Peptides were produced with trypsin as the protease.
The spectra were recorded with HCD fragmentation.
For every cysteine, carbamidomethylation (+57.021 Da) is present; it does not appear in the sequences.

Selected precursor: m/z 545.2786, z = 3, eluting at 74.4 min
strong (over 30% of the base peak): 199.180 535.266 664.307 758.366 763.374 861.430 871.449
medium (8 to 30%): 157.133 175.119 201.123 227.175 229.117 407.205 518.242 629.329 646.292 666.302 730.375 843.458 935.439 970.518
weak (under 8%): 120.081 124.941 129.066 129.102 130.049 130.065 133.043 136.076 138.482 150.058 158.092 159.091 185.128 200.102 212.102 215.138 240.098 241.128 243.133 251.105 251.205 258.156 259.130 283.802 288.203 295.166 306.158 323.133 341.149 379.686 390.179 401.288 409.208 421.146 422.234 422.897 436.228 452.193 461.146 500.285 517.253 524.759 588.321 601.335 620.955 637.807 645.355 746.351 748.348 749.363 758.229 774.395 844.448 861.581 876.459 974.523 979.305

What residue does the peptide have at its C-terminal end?
R = arginine.

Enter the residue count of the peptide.
Its length is 13 residues.

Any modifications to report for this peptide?
No modifications to list.

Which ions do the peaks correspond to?
158.09 is y1-NH3, 175.12 is y1, 201.12 is int VE-CO, 215.14 is int LE-CO, 229.12 is int VE, 241.13 is b2-NH3, 243.13 is int LE, 258.16 is b2, 259.13 is y4-H2O^2, 306.16 is y2, 379.69 is b6^2, 390.18 is y3-NH3, 407.21 is y3, 436.23 is b7^2, 500.29 is b4, 517.25 is y4-H2O, 518.24 is y4-NH3, 535.27 is y4, 629.33 is b5, 646.29 is y5-H2O, 664.31 is y5, 730.38 is a6, 746.35 is y6-NH3, 758.37 is b6, 763.37 is y6, 843.46 is a7, 871.45 is b7, 876.46 is y7, 970.52 is b8

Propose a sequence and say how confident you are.
TRLEEEIVEQTMR, probability 0.99

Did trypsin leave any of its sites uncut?
1 missed: after R2.

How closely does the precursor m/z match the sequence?
The calculated m/z equals 545.2786; accordingly, the error equals -0.1 ppm.